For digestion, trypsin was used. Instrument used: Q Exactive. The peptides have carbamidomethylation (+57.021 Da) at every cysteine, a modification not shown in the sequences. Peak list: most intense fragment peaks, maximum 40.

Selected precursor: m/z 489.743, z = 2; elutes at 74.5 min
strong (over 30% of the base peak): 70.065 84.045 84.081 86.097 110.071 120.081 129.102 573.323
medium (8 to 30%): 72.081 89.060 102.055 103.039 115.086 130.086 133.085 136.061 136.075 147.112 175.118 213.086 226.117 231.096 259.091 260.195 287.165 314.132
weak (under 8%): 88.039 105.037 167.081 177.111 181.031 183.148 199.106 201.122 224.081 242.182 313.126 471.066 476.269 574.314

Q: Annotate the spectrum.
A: 147.11 -> y1+, 260.20 -> y2+, 476.27 -> y4+, 573.32 -> y5+, 287.17 -> y5++, 259.09 -> b2+, 129.10 -> y1-H2O+, 130.09 -> y1-NH3+, 102.06 -> a1+, 231.10 -> a2+, 199.11 -> int. PT, 314.13 -> int. PTD, 70.07 -> immonium P, 84.05 -> immonium E-H2O, 84.08 -> immonium K-NH3, 86.10 -> immonium L/I, 88.04 -> immonium D, 120.08 -> immonium F

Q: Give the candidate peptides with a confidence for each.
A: EEFPTDLK - very high

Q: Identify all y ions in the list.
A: y1, y2, y4 and y5.

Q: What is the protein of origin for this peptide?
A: Beta-synuclein (Sncb, Q63754, Rattus norvegicus), residues 87 to 94 (other genes whose proteins hold it: 2).

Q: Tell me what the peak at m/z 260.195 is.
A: The signal at m/z 260.195 corresponds to y2+, namely the last 2 residues (LK), charge 1+.

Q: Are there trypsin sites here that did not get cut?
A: No.